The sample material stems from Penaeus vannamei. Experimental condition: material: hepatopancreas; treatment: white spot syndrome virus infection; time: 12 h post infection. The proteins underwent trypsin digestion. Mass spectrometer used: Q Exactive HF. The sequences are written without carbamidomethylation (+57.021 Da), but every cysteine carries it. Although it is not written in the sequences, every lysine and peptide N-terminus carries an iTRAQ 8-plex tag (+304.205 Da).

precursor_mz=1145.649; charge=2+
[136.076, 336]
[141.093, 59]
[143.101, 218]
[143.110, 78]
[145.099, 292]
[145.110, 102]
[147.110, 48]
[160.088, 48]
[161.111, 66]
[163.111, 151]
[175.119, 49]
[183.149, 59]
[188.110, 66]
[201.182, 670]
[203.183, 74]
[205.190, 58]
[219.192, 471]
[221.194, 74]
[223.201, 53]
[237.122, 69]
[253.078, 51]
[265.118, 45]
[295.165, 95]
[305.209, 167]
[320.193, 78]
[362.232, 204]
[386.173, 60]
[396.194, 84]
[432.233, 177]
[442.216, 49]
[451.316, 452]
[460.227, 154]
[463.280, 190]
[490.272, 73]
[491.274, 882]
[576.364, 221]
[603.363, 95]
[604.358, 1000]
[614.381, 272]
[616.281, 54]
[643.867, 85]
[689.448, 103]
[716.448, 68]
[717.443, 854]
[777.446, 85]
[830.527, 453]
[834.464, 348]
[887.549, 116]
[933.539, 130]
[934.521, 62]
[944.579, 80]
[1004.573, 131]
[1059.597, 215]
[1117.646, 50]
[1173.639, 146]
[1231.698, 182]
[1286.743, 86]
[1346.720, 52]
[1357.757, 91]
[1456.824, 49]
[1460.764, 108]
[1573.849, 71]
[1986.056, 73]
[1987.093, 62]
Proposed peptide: GEIIIGGN[+0.9840]NIAVGYYK
Probability correct: 0.99
Molecular formula: C91[13C]14H168N24[15N]2O30
Theoretical neutral mass: 2289.2830 Da
Matched intensity: 63%
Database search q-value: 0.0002
Source protein: long-chain-fatty-acid--CoA ligase (C7M84_021341, A0A3R7PWQ1)
Organism: Penaeus vannamei
Fragment assignments: 136.076 [Y immonium] | 305.209 [tag ion] | 362.232 [b1] | 451.316 [y1] | 463.280 [a2] | 491.274 [b2] | 576.364 [a3] | 604.358 [b3] | 614.381 [y2] | 689.448 [a4] | 717.443 [b4] | 777.446 [y3] | 830.527 [b5] | 834.464 [y4] | 887.549 [b6] | 933.539 [y5] | 944.579 [b7] | 1004.573 [y6] | 1059.597 [b8] | 1117.646 [y7] | 1173.639 [b9] | 1231.698 [y8] | 1346.720 [y9] | 1357.757 [b11] | 1456.824 [b12] | 1460.764 [y11] | 1573.849 [y12]